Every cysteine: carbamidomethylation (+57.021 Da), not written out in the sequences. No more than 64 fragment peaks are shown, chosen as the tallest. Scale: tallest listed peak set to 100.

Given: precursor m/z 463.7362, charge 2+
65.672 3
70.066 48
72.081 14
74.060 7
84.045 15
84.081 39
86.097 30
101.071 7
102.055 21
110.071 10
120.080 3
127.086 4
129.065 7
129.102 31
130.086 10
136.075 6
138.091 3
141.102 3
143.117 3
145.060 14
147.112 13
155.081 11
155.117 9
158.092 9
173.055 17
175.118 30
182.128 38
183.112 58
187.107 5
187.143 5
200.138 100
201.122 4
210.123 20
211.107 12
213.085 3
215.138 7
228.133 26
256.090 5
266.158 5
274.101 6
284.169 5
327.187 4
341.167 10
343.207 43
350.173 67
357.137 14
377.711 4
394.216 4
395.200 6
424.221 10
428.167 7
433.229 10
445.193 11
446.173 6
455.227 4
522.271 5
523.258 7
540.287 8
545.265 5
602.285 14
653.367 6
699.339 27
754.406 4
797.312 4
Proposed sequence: QVPGSDPAR (60%) or QVPGSN[Deamidated]PAR (20%)
Different peptides fit this precursor.
Matched peaks for the leading candidate: 70.066: immonium P | 72.081: immonium V | 84.045: immonium Q-NH3 | 101.071: a1 | 127.086: int PG-CO | 145.060: int GS | 155.081: int PG | 158.092: y1-NH3 | 175.118: y1 | 200.138: a2 | 210.123: b2-H2O | 211.107: b2-NH3 | 213.085: int DP | 228.133: b2 | 341.167: y7-H2O++ | 343.207: y3 | 350.173: y7++ | 357.137: int PGSD | 455.227: precursor-NH3++ | 545.265: y5 | 602.285: y6 | 699.339: y7

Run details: Organism(s): Homo sapiens. The sample: material: glioblastoma cell line cells. Fragmentation: HCD.